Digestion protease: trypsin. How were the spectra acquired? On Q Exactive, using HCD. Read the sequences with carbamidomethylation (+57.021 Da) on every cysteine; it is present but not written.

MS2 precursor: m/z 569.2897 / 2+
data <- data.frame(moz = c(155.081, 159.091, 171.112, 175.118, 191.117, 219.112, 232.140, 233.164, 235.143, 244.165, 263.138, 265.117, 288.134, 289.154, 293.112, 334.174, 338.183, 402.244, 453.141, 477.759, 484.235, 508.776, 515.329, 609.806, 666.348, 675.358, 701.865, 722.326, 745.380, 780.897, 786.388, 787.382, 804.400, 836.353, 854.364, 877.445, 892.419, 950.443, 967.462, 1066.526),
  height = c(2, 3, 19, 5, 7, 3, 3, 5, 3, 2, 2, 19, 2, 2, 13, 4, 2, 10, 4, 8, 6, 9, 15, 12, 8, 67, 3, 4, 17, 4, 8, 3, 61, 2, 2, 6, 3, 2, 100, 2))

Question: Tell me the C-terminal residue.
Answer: It is leucine or isoleucine (L/I).

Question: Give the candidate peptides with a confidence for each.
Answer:
* AVYECLRGGL	secure, 99%

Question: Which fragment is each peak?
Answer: 171.11 = b2, 235.14 = internal-VY-CO, 263.14 = internal-VY, 265.12 = internal-YE-CO, 293.11 = internal-YE, 334.17 = b3, 338.18 = y6^2+, 402.24 = y4, 453.14 = internal-YEC, 484.24 = y8^2+, 515.33 = y5, 675.36 = y6, 786.39 = y7-H2O, 804.40 = y7, 950.44 = y8-NH3, 967.46 = y8, 1066.53 = y9

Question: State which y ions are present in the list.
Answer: y4, y5, y6, y7, y8 and y9.

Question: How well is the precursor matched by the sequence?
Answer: Since the calculated m/z is 569.2897, the error works out to 0.0 ppm.

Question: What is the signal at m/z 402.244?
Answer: The peak at m/z 402.244 is assigned to y4, which represents the last 4 residues (RGGL), charge 1+.